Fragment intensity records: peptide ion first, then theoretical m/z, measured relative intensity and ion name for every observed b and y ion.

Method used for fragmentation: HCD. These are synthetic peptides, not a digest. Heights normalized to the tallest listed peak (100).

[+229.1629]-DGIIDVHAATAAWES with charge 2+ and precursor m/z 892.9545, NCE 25
345.197[3] [b1]
421.172[3] [y3]
490.274[6] [b7^2+]
525.793[9] [b8^2+]
561.311[11] [b9^2+]
611.835[20] [b10^2+]
628.387[3] [b4]
647.354[27] [b11^2+]
664.294[4] [y6]
682.872[100] [b12^2+]
735.331[2] [y7]
743.414[17] [b5]
775.912[31] [b13^2+]
840.433[81] [b14^2+]
842.482[8] [b6]
943.427[3] [y9]
979.541[6] [b7]
1042.495[4] [y10]
1050.578[5] [b8]
1121.615[5] [b9]
1293.700[3] [b11]
1364.737[2] [b12]

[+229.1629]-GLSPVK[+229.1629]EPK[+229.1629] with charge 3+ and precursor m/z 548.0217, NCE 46
287.192[34] [b1]
376.276[27] [y1]
400.276[33] [b2]
473.328[100] [y2]
480.318[4] [y4^2+]
487.308[61] [b3]
520.847[9] [b6^2+]
529.852[2] [y5^2+]
578.379[11] [y6^2+]
584.361[14] [b4]
585.368[11] [b7^2+]
602.371[14] [y3]
621.895[4] [y7^2+]
683.429[27] [b5]
959.629[3] [y4]
1155.750[3] [y6]

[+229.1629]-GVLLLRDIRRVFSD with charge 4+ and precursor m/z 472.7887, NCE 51
287.192[65] [b1]
386.260[100] [b2]
390.212[3] [y6^2+]
422.613[2] [b9^3+]
441.310[7] [b6^2+]
446.754[28] [y7^2+]
498.824[15] [b7^2+]
499.344[55] [b3]
555.366[2] [b8^2+]
612.428[17] [b4]
623.315[16] [y5]
725.512[4] [b5]

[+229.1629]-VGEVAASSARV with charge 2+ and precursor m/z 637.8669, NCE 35
118.086[4] [y1]
274.187[6] [y2]
329.239[88] [b1]
345.224[9] [y3]
386.260[22] [b2]
432.257[10] [y4]
515.303[77] [b3]
519.289[12] [y5]
579.327[75] [b10^2+]
590.326[18] [y6]
614.371[70] [b4]
661.363[48] [y7]
685.408[75] [b5]
756.445[55] [b6]
760.431[46] [y8]
843.477[27] [b7]
889.474[13] [y9]
930.509[14] [b8]
946.495[100] [y10]
1001.547[15] [b9]

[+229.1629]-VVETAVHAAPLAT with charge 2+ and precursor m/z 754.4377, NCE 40
191.103[2] [y2]
304.187[1] [y3]
329.239[12] [b1]
401.239[7] [y4]
428.307[9] [b2]
472.277[2] [y5]
483.285[53] [b7^2+]
518.803[26] [b8^2+]
554.322[10] [b9^2+]
557.350[15] [b3]
658.397[23] [b4]
659.390[5] [b11^2+]
729.434[82] [b5]
828.503[100] [b6]
965.562[9] [b7]
1036.599[3] [b8]
1107.636[1] [b9]

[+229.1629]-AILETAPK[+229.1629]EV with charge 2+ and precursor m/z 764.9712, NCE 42
301.207[100] [b1]
414.291[63] [b2]
527.375[29] [b3]
604.387[6] [y3]
641.910[3] [b8^2+]
656.418[40] [b4]
701.440[68] [y4]
706.432[2] [b9^2+]
757.466[28] [b5]
772.477[12] [y5]
828.503[12] [b6]
873.524[8] [y6]
1002.567[4] [y7]
1115.651[4] [y8]
1228.735[2] [y9]

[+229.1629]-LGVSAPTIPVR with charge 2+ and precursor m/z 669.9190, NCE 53
175.119[100] [y1]
274.187[5] [y2]
343.254[54] [b1]
371.240[41] [y3]
400.276[87] [b2]
484.324[7] [y4]
499.344[54] [b3]
585.372[4] [y5]
586.376[81] [b4]
657.413[42] [b5]
682.425[6] [y6]
753.462[3] [y7]
754.466[5] [b6]
840.494[3] [y8]
855.514[4] [b7]
996.584[3] [y10]

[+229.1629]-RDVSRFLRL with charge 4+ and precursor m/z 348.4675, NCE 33
132.102[10] [y1]
193.639[38] [b1^2+]
251.153[100] [b2^2+]
281.838[51] [b5^3+]
288.203[77] [y2]
300.687[14] [b3^2+]
330.861[17] [b6^3+]
368.556[18] [b7^3+]
396.248[99] [y6^2+]
401.287[69] [y3]
422.254[14] [b5^2+]
445.782[74] [y7^2+]
495.788[7] [b6^2+]
503.296[28] [y8^2+]
548.355[54] [y4]
552.330[18] [b7^2+]

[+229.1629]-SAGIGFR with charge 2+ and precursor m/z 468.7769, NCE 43
175.119[100] [y1]
317.202[25] [b1]
322.187[6] [y2]
379.209[9] [y3]
388.239[22] [b2]
445.261[98] [b3]
492.293[3] [y4]
549.314[8] [y5]
558.345[24] [b4]
615.366[42] [b5]
620.352[9] [y6]

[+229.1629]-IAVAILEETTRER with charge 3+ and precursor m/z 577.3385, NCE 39
175.119[38] [y1]
281.159[3] [y4^2+]
304.162[6] [y2]
331.683[22] [y5^2+]
343.254[17] [b1]
396.204[30] [y6^2+]
414.291[19] [b2]
460.263[2] [y3]
460.725[6] [y7^2+]
513.360[35] [b3]
517.267[11] [y8^2+]
561.310[3] [y4]
573.809[5] [y9^2+]
584.397[100] [b4]
609.328[7] [y10^2+]
658.862[7] [y11^2+]
662.358[5] [y5]
694.381[28] [y12^2+]
697.481[55] [b5]
713.927[9] [b11^2+]
778.448[16] [b12^2+]
791.401[7] [y6]
810.565[12] [b6]
920.443[6] [y7]
939.608[6] [b7]
1033.527[4] [y8]
1068.650[1] [b8]
1146.611[2] [y9]

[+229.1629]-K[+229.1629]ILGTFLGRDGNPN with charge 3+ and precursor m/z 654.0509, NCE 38
133.061[7] [y1]
230.114[100] [y2]
294.218[73] [b1^2+]
344.156[3] [y3]
350.760[70] [b2^2+]
407.302[52] [b3^2+]
435.812[25] [b4^2+]
486.336[33] [b5^2+]
559.871[41] [b6^2+]
587.428[17] [b1]
644.923[14] [b8^2+]
722.974[3] [b9^2+]
729.327[12] [y7]
808.998[6] [b11^2+]
813.596[4] [b3]
842.411[8] [y8]
866.020[23] [b12^2+]
971.665[3] [b5]
989.480[6] [y9]
1090.528[4] [y10]
1118.734[2] [b6]
1147.549[18] [y11]
1231.818[2] [b7]
1260.633[8] [y12]
1373.717[3] [y13]

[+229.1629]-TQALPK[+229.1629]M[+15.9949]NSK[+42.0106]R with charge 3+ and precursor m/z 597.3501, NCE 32
175.119[96] [y1]
331.218[49] [b1]
345.224[11] [y2]
432.257[10] [y3]
459.276[43] [b2]
530.314[91] [b3]
549.358[70] [b6^2+]
574.326[76] [y7^2+]
622.875[21] [b7^2+]
643.398[100] [b4]
666.387[21] [y9^2+]
679.897[31] [b8^2+]
723.413[23] [b9^2+]
730.416[22] [y10^2+]
808.466[45] [b10^2+]